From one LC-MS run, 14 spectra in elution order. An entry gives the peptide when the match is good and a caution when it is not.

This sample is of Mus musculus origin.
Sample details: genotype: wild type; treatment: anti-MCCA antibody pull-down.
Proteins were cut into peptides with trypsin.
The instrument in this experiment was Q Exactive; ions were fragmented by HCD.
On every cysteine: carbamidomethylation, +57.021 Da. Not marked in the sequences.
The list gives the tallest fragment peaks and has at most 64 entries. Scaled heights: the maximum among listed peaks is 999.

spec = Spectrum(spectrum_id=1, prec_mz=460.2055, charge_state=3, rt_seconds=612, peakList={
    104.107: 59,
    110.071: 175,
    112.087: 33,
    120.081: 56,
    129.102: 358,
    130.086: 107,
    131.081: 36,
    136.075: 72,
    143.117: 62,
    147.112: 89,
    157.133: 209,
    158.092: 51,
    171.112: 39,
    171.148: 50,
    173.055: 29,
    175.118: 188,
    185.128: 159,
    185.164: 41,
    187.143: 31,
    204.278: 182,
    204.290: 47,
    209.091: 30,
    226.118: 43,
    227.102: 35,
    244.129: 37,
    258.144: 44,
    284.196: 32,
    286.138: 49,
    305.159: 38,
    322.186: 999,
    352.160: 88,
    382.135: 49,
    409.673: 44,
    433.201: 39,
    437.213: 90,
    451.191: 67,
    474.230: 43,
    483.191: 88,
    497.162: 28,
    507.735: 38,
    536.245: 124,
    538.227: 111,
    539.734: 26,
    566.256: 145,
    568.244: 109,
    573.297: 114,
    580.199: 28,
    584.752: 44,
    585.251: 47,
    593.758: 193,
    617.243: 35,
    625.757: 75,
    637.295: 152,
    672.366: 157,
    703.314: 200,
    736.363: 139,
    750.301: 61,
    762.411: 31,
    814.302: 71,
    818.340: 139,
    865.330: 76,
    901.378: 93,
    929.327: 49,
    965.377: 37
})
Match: KN(+0.98)GLM(+15.99)DHEDFR (confidence 0.99)
Calculated mass: 1377.5983 Da
Bond coverage: 10 of 10
Species: Mus musculus
Precursor neutral mass: 1377.595 Da
Fragment ions:
322.186  y2
703.314  y5
593.758  y10-CH4SO++
175.118  y1
110.071  immonium H
566.256  y4
818.340  y6
536.245  y9-CH4SO++
568.244  y9++
901.378  y7-CH4SO
437.213  y3
483.191  y7++
352.160  y5++
625.757  y10++
451.191  y7-CH4SO++
143.117  int GL-CO
120.081  immonium F
158.092  y1-NH3
382.135  int DHE
286.138  int N(+0.98)GL
409.673  y6++
226.118  b2-H2O
171.112  int GL
305.159  y2-NH3
507.735  y8-CH4SO++
965.377  y7
244.129  b2
227.102  b2-NH3
617.243  y10-NH3++
112.087  immonium R-NH3
173.055  int N(+0.98)G
497.162  int DHED
539.734  y8++

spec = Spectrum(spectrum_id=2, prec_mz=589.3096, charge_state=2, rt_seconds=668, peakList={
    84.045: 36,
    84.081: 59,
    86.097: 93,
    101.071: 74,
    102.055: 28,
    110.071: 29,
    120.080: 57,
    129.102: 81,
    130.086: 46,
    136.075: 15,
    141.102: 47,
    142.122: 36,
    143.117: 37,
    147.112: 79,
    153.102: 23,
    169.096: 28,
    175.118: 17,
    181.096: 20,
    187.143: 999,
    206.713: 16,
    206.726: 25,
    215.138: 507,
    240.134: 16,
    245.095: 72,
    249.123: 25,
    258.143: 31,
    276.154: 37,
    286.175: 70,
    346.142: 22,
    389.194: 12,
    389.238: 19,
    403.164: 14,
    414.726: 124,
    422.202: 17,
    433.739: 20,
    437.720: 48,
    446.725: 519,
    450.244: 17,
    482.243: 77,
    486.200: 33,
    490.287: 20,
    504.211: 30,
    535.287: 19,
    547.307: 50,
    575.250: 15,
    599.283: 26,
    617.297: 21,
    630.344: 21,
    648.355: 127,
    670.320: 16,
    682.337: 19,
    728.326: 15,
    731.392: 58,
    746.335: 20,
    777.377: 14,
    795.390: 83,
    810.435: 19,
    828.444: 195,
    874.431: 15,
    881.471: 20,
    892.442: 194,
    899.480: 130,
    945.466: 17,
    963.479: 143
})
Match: TIAPM(+15.99)TGTIEK (confidence 0.99)
Calculated mass: 1176.6060 Da
Bond coverage: 9 of 10
Species: Mus musculus
Precursor neutral mass: 1176.605 Da
Fragment ions:
187.143  a2
446.725  y8++
215.138  b2
828.444  y8-CH4SO
892.442  y8
963.479  y9
899.480  y9-CH4SO
648.355  y6
414.726  y8-CH4SO++
86.097  immonium L/I
795.390  y7
129.102  y1-H2O
147.112  y1
482.243  y9++
245.095  int PM(+15.99)
286.175  b3
84.081  immonium K-NH3
731.392  y7-CH4SO
547.307  y5
437.720  y8-H2O++
141.102  int AP-CO
130.086  y1-NH3
276.154  y2
84.045  immonium E-H2O
258.143  y2-H2O
504.211  int PM(+15.99)TGT
102.055  immonium E
169.096  int AP
346.142  int PM(+15.99)T
630.344  y6-H2O
617.297  int PM(+15.99)TGTI
490.287  y4
389.238  y3
450.244  y9-CH4SO++
945.466  y9-H2O
670.320  b7-H2O
874.431  y8-H2O
777.377  y7-H2O
403.164  int PM(+15.99)TG
389.194  y7-H2O++

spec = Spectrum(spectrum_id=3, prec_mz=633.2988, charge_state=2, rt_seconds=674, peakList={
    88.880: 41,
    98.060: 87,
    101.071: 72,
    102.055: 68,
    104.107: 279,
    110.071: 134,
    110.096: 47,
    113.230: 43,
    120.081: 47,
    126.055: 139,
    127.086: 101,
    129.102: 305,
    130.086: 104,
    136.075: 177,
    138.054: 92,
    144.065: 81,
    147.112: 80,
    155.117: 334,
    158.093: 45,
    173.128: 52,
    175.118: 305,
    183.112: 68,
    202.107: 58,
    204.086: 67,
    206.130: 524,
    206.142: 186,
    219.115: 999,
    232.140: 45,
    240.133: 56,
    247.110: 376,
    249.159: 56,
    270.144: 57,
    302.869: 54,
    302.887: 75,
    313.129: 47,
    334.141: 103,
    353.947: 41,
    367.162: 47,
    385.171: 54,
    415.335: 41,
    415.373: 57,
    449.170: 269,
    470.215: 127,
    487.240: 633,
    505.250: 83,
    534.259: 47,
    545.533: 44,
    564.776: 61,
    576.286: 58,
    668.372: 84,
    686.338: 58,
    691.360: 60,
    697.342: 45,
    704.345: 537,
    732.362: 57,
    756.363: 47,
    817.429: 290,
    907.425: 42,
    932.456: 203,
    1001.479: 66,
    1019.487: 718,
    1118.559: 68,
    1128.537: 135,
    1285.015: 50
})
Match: M(+15.99)VSDIAGAW(+15.99)QR (confidence 0.75) or anything else (confidence 0.25)
Precursor neutral mass: 1264.583 Da
Fragment ions:
219.115  a2
1019.487  y9
487.240  y3-H2O
704.345  y6
247.110  b2
175.118  y1
817.429  y7
449.170  b4
932.456  y8
334.141  b3
505.250  y3
101.071  immonium Q
183.112  b2-CH4SO
1118.559  y10
1001.479  y9-H2O
576.286  y4
270.144  b3-CH4SO
385.171  b4-CH4SO
158.093  y1-NH3

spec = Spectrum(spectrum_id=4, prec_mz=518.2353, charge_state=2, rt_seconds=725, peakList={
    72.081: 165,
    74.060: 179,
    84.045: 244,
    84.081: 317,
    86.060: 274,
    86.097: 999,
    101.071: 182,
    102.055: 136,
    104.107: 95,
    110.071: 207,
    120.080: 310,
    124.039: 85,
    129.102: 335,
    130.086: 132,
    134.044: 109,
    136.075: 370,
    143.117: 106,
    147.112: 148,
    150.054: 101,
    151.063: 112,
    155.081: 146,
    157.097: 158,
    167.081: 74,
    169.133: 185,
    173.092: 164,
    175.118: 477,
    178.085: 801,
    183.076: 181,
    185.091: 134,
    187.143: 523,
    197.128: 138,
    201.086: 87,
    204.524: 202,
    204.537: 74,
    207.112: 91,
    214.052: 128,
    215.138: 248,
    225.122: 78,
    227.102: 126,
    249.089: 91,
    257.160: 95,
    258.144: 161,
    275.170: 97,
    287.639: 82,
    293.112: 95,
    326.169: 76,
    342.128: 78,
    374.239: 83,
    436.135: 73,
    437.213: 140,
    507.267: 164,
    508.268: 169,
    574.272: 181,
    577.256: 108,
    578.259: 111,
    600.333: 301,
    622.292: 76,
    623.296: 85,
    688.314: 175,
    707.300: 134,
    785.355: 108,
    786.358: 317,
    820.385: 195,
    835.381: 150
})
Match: (+42.01)-YDDPEVQK (confidence 0.65) or anything else (confidence 0.35)
Precursor neutral mass: 1034.456 Da
Fragment ions:
178.085  a1
136.075  immonium Y
129.102  y1-H2O
84.081  immonium K-NH3
600.333  y5
84.045  immonium E-H2O
101.071  immonium Q
72.081  immonium V
258.144  y2-NH3
147.112  y1
102.055  immonium E
130.086  y1-NH3
275.170  y2
293.112  a2
257.160  y2-H2O
374.239  y3
342.128  int DPE
326.169  int PEV
436.135  b3

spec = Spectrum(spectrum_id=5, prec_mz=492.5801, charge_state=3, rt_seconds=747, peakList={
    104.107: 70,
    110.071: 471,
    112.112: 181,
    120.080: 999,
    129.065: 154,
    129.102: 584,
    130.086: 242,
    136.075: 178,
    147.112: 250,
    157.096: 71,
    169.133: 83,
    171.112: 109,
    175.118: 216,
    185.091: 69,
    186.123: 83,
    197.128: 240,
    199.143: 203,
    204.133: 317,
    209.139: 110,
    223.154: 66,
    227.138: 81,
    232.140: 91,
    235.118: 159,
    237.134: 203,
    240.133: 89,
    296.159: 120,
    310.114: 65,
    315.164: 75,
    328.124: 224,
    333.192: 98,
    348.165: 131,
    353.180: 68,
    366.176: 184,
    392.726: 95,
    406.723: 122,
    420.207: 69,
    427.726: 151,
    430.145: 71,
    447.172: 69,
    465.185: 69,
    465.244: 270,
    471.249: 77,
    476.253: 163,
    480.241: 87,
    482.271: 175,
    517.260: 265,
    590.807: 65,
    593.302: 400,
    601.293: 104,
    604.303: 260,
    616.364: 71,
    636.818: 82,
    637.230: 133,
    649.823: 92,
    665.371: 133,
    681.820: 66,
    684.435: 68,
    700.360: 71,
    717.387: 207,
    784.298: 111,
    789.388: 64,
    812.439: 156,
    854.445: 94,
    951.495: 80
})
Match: (+26.02)-ISNRPAFM(+15.99)PSEGK (confidence 0.65) or anything else (confidence 0.35)
Precursor neutral mass: 1474.718 Da
Fragment ions:
120.080  immonium F
129.102  y1-H2O
204.133  y2
517.260  y5
147.112  y1
130.086  y1-NH3
199.143  a2
112.112  a1
812.439  b7
665.371  b6
406.723  b7++
333.192  b6++
480.241  b8++
186.123  y2-H2O
227.138  b2
471.249  parent-CH4SO+++
315.164  y3-H2O
420.207  y4

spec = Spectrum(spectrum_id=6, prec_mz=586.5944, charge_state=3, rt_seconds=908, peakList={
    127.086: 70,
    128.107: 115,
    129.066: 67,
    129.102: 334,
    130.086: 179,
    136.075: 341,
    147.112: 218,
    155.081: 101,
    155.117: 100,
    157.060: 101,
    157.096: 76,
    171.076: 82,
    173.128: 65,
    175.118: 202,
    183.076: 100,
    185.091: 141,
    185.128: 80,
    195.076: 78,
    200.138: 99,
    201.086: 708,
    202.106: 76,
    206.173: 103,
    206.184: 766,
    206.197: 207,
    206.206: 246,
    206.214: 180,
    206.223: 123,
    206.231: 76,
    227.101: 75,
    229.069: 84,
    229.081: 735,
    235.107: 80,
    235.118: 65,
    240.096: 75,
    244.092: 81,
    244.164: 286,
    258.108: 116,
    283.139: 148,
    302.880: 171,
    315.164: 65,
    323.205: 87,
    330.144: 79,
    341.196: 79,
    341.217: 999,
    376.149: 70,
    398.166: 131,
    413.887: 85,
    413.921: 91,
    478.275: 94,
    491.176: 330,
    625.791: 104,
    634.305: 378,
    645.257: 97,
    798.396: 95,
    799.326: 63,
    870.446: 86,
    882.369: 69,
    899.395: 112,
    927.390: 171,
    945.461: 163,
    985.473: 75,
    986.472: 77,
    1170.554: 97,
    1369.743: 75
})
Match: (+26.02)-SDFDPGQDTYQHPPK (confidence 0.85) or anything else (confidence 0.15)
Calculated mass: 1756.7693 Da
Bond coverage: 10 of 14
Species: Mus musculus
Precursor neutral mass: 1756.761 Da
Fragment ions:
341.217  y3
229.081  b2
201.086  a2
634.305  y11++
136.075  immonium Y
129.102  y1-H2O
491.176  b4
244.164  y2
147.112  y1
130.086  y1-NH3
283.139  int PGQ
398.166  int DPGQ
625.791  y11-NH3++
155.081  int PG
1170.554  y10
478.275  y4
323.205  y3-H2O
870.446  y7
244.092  int QD
986.472  y8 isotope
985.473  y8
127.086  int PG-CO
376.149  b3
235.118  int HP

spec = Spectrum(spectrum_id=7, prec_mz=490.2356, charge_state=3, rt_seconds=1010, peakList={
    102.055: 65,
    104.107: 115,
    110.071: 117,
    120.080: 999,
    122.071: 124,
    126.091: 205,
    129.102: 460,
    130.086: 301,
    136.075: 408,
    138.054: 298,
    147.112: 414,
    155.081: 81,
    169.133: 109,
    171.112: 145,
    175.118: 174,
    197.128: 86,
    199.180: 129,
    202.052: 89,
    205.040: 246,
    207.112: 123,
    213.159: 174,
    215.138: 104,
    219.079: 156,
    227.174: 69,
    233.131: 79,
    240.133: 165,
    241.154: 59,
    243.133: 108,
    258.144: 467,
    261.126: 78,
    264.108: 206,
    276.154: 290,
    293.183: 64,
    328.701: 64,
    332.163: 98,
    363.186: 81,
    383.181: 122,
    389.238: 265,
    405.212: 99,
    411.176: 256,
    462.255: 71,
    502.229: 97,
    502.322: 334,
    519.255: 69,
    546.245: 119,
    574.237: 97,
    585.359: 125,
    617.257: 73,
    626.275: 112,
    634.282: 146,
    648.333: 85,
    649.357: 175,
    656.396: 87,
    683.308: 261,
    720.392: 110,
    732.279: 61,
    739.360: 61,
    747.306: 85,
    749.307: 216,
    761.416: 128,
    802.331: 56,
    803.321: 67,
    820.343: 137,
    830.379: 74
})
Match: (+42.01)-KSFNDDAM(+15.99)LIEK (confidence 0.90)
Calculated mass: 1467.6915 Da
Bond coverage: 11 of 11
Species: Mus musculus
Precursor neutral mass: 1467.685 Da
Fragment ions:
120.080  immonium F
258.144  b2
129.102  y1-H2O
147.112  y1
502.322  y4
130.086  y1-NH3
276.154  y2
389.238  y3
749.307  b6
649.357  y5
240.133  b2-H2O
219.079  int AM(+15.99)
634.282  b5
171.112  b1
820.343  b7
199.180  int LI-CO
585.359  y5-CH4SO
720.392  y6
243.133  int IE
215.138  int IE-CO
405.212  b3
332.163  int AM(+15.99)L
502.229  b4-NH3
656.396  y6-CH4SO
233.131  int M(+15.99)L-CO
261.126  int M(+15.99)L
617.257  b5-NH3
519.255  b4
227.174  int LI
803.321  b7-NH3
102.055  immonium E
732.279  b6-NH3
802.331  b7-H2O

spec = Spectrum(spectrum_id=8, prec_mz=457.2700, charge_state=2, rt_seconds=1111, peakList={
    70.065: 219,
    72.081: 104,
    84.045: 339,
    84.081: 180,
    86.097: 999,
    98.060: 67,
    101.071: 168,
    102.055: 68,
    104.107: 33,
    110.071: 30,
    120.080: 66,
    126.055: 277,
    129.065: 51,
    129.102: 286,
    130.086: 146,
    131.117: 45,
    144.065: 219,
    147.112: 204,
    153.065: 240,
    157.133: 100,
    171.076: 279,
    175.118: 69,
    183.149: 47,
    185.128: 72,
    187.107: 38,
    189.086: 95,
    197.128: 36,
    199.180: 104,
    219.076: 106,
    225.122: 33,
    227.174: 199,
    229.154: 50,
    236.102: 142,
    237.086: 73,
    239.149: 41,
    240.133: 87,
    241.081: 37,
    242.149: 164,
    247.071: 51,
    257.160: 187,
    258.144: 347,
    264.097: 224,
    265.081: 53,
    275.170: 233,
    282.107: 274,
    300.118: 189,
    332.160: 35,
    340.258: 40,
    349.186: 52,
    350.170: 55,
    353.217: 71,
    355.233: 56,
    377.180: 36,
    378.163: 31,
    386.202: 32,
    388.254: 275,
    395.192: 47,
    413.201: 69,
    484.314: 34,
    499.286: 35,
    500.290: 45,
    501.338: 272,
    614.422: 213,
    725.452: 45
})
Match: (+42.01)-EQILLQK (confidence 0.85) or anything else (confidence 0.15)
Calculated mass: 912.5280 Da
Bond coverage: 5 of 6
Species: Mus musculus
Precursor neutral mass: 912.525 Da
Fragment ions:
86.097  immonium L/I
258.144  y2-NH3
84.045  immonium E-H2O
129.102  y1-H2O
388.254  y3
282.107  b2-H2O
501.338  y4
275.170  y2
144.065  a1
614.422  y5
147.112  y1
227.174  int IL
300.118  b2
257.160  y2-H2O
84.081  immonium K-NH3
101.071  immonium Q
242.149  int QI
130.086  y1-NH3
199.180  int IL-CO
413.201  b3
102.055  immonium E
355.233  int QIL
395.192  b3-H2O
725.452  y6-NH3
340.258  int ILL
484.314  y4-NH3

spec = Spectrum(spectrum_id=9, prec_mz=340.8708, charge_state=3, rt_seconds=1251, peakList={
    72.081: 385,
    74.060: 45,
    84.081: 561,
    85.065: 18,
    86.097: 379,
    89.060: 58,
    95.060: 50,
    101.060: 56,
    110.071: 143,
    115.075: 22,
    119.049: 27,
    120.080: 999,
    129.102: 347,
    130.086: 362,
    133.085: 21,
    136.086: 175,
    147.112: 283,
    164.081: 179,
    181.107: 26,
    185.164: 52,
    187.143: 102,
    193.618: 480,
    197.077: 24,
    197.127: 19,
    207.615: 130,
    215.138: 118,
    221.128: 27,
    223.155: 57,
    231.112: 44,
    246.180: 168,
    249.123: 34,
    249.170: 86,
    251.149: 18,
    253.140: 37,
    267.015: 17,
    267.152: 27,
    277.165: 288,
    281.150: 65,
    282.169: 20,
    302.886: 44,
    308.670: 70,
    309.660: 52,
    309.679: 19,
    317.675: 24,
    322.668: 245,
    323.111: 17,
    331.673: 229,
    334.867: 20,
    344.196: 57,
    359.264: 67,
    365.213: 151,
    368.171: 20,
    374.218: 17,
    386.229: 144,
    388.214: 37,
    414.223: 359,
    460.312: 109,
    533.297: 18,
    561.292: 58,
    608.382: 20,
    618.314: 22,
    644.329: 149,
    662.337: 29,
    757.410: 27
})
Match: (+26.02)-HLHFTLVK (confidence 0.85) or anything else (confidence 0.15)
Calculated mass: 1019.5916 Da
Bond coverage: 7 of 7
Precursor neutral mass: 1019.591 Da
Fragment ions:
120.080  immonium F
84.081  immonium K-NH3
72.081  immonium V
86.097  immonium L/I
130.086  y1-NH3
414.223  b3
129.102  y1-H2O
277.165  b2
147.112  y1
322.668  b5-H2O++
331.673  b5++
164.081  b1
136.086  a1
246.180  y2
644.329  b5-H2O
386.229  a3
110.071  immonium H
207.615  b3++
215.138  int TL
460.312  y4
187.143  int TL-CO
249.170  a2
359.264  y3
281.150  b4++
561.292  b4
223.155  int LH-CO
74.060  y1++
231.112  int FT-H2O
388.214  b6++
249.123  int FT
662.337  b5
221.128  int FT-CO
757.410  b6-H2O
334.867  parent-H2O+++
197.127  int TL-H2O
251.149  int LH
533.297  a4

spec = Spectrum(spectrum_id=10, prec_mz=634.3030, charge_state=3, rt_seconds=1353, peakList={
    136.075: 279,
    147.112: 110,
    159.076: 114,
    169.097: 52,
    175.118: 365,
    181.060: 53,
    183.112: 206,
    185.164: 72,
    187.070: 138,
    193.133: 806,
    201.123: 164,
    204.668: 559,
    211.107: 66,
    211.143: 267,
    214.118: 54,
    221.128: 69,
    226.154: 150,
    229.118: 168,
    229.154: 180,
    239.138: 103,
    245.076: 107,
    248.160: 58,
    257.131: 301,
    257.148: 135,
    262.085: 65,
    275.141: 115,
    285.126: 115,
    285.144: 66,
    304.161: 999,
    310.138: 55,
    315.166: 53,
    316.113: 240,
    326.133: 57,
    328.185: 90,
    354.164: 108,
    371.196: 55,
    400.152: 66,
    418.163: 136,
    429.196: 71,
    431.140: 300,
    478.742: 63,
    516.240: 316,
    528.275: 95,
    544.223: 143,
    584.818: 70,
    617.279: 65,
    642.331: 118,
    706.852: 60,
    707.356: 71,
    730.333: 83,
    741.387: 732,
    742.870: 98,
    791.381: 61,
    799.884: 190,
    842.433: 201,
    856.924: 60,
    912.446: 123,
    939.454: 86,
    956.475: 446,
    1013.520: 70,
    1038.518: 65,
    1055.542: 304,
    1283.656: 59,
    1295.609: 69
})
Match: (+42.01)-M(+15.99)LDAEDIVNTPKPDER (confidence 0.80) or anything else (confidence 0.20)
Precursor neutral mass: 1899.887 Da
Fragment ions:
304.161  y2
741.387  y6
956.475  y8
175.118  y1
516.240  y4
1055.542  y9
431.140  int DAED
316.113  int DAE
842.433  y7
799.884  y14++
229.118  int LD
201.123  int LD-CO
226.154  int PK
187.070  int DA
418.163  b3
642.331  y11++
275.141  a2
285.126  b2-H2O
159.076  int DA-CO
354.164  b3-CH4SO
245.076  int ED
239.138  b2-CH4SO
528.275  y9++
328.185  int DIV
939.454  y8-NH3
429.196  int LDAE
707.356  y12++ isotope
584.818  y10++
400.152  b3-H2O
1038.518  y9-NH3
478.742  y8++
706.852  y12++
1283.656  y11
371.196  y6++
214.118  int VN
315.166  int VNT

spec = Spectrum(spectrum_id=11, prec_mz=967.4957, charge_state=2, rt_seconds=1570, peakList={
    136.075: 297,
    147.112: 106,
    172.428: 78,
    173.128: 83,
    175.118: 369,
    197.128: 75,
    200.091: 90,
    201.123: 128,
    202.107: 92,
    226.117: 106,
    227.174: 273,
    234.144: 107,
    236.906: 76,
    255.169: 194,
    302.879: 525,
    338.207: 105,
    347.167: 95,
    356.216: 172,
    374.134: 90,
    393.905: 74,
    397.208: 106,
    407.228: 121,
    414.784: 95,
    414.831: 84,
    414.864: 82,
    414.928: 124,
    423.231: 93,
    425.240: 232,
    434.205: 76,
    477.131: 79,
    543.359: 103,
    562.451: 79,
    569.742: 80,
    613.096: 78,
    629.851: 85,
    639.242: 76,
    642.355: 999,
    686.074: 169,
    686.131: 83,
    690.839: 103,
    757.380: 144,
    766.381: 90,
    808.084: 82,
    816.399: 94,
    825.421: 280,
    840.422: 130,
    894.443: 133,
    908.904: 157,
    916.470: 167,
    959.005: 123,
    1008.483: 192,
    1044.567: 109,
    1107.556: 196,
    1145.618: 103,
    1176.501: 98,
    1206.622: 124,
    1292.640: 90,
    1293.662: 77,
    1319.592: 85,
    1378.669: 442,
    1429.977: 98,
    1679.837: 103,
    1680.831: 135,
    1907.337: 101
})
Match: (+42.01)-LVTSIGDVVNHDPVVGDR (confidence 0.85) or anything else (confidence 0.15)
Calculated mass: 1932.9905 Da
Bond coverage: 11 of 17
Species: Mus musculus
Precursor neutral mass: 1932.977 Da
Fragment ions:
642.355  y6
1378.669  y13
175.118  y1
227.174  a2
425.240  b4-H2O
1107.556  y10
255.169  b2
1008.483  y9
356.216  b3
757.380  y7
1680.831  y16 isotope
894.443  y8
840.422  y16++
201.123  int VT
1206.622  y11
338.207  b3-H2O
1679.837  y16
347.167  y3
1292.640  b12
173.128  int VT-CO
197.128  int PV

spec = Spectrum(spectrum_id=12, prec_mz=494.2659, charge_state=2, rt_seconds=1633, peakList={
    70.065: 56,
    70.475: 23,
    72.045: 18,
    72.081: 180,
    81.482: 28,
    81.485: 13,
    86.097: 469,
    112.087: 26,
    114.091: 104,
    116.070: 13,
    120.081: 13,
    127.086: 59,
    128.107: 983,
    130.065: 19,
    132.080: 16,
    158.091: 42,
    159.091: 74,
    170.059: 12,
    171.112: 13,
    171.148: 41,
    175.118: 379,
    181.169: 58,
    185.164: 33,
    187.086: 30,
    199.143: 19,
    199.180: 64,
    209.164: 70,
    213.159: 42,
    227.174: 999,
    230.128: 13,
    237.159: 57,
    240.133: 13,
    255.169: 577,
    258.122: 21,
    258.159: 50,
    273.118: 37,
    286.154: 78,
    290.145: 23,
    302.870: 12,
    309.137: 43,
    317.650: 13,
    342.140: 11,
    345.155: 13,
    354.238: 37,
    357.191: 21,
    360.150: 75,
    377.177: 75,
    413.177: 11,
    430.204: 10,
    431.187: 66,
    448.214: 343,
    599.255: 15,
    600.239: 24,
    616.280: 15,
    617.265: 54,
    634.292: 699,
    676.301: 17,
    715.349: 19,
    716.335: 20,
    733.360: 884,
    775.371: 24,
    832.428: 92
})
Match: (+42.01)-LVVWASDR (confidence 0.85) or anything else (confidence 0.15)
Calculated mass: 986.5185 Da
Bond coverage: 7 of 7
Species: Mus musculus
Precursor neutral mass: 986.517 Da
Fragment ions:
227.174  a2
128.107  a1
733.360  y6
634.292  y5
255.169  b2
86.097  immonium L/I
175.118  y1
448.214  y4
72.081  immonium V
832.428  y7
286.154  int VW
360.150  y3-NH3
377.177  y3
159.091  immonium W
431.187  y4-NH3
237.159  b2-H2O
617.265  y5-NH3
258.159  int VW-CO
309.137  y5-NH3++
158.091  y1-NH3
171.148  int VV-CO
354.238  b3
273.118  y2-NH3
112.087  immonium R-NH3
290.145  y2
258.122  int WA
357.191  int VWA
716.335  y6-NH3
199.143  int VV
715.349  y6-H2O
616.280  y5-H2O
345.155  int WAS
230.128  int WA-CO
317.650  y5++
430.204  y4-H2O

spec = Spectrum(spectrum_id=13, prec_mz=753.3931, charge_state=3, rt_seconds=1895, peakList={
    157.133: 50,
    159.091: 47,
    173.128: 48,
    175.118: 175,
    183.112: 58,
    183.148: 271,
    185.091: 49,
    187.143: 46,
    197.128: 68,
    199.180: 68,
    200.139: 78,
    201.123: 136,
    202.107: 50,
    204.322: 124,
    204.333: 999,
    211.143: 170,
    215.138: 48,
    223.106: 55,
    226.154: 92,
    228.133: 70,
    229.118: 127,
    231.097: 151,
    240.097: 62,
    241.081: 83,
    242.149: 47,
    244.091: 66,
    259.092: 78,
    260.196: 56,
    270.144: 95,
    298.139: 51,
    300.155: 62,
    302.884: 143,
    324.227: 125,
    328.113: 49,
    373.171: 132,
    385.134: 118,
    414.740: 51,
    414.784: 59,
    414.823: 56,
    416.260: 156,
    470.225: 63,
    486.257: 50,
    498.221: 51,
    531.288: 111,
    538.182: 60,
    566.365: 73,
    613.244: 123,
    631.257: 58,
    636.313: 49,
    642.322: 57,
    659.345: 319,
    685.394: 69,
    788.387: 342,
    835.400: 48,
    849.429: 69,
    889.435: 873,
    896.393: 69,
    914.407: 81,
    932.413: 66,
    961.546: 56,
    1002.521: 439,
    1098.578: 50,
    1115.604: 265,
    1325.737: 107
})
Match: EESGLDLSTPILITEQDQIR picked at isotope +1 (confidence 0.99)
Calculated mass: 2256.1485 Da
Bond coverage: 11 of 19
Species: Mus musculus
Precursor neutral mass: 2257.157 Da (M+1 peak)
Fragment ions:
889.435  y7
1002.521  y8
788.387  y6
659.345  y5
183.148  int PI-CO
1115.604  y9
175.118  y1
211.143  int PI
416.260  y3
231.097  a2
201.123  int LS
373.171  int SGLD
229.118  int LD
324.227  int PIL
613.244  b6-H2O
385.134  b4-H2O
531.288  y4
1325.737  y11
241.081  b2-H2O
914.407  b9-H2O
259.092  b2
197.128  int IT-H2O
244.091  int QD
932.413  b9
631.257  b6
183.112  int LS-H2O
642.322  y5-NH3
498.221  b5-H2O
1098.578  y9-NH3
328.113  b3-H2O
215.138  int IT
173.128  int LS-CO
242.149  int QI
187.143  int IT-CO

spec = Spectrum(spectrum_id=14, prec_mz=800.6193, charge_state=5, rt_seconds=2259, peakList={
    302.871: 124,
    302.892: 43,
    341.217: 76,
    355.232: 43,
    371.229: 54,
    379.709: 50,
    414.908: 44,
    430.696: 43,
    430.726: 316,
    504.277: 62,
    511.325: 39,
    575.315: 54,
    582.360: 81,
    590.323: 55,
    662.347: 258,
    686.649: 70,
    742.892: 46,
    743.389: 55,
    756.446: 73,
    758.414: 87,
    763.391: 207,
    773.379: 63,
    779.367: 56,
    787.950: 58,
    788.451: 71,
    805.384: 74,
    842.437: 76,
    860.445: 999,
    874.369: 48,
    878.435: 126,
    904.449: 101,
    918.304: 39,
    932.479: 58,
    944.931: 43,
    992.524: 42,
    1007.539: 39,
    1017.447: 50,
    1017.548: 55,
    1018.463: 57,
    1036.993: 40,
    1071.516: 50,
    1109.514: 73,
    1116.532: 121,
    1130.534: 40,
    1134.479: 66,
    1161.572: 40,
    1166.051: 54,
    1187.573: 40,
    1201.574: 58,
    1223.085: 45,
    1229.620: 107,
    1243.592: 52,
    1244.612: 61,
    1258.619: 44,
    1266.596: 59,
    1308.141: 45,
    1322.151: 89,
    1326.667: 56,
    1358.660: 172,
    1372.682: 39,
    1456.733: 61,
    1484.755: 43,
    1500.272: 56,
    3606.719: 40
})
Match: VAVLQALASTVNRDPTAAPYVFHDDPYLIPTSALESR picked at isotope +1 (confidence 0.90)
Calculated mass: 3997.0585 Da
Bond coverage: 9 of 36
Species: Mus musculus
Precursor neutral mass: 3998.060 Da (M+1 peak)
Fragment ions:
860.445  y8
430.726  y8++
662.347  y6
763.391  y7
582.360  b6
341.217  int VLQ
842.437  y8-H2O
504.277  y4
1456.733  b27++
1326.667  b25++
575.315  y5
511.325  b5